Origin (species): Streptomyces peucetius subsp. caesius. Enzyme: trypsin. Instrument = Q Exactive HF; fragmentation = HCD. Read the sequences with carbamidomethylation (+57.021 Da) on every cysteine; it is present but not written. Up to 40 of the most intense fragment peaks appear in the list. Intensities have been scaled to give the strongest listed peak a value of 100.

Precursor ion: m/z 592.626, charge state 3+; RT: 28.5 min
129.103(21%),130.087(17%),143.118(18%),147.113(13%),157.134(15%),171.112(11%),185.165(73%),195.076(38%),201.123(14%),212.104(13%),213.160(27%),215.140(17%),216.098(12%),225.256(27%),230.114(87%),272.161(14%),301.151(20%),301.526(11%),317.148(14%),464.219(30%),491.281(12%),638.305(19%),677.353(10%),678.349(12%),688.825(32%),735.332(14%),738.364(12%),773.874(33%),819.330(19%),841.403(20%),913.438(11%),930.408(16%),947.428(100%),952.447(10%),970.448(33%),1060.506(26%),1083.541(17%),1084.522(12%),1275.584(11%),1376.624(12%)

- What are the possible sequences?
  1) TQAVTSQIPDRDMGEK (99%)

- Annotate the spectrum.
  129.103 (y1-H2O), 130.087 (y1-NH3), 143.118 (int(AV-CO)), 147.113 (y1), 171.112 (int(AV)), 201.123 (int(VT)), 212.104 (b2-H2O), 216.098 (int(SQ)), 230.114 (b2), 272.161 (int(AVT)), 301.151 (b3), 317.148 (int(TSQ)), 464.219 (y4), 638.305 (y11 2+), 688.825 (y12 2+), 735.332 (y6), 738.364 (y13 2+), 773.874 (y14 2+), 930.408 (y8-NH3), 947.428 (y8), 1060.506 (y9), 1275.584 (y11), 1376.624 (y12)

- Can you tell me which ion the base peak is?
  The identity of the m/z 947.428 peak is y8: the last 8 residues (PDRDMGEK), charge 1+.

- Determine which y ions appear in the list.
  y1, y4, y6, y8, y9, y11, y12, y13 and y14.

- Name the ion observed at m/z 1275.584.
  m/z 1275.584 is identified as y11, representing the last 11 residues (SQIPDRDMGEK), charge 1+.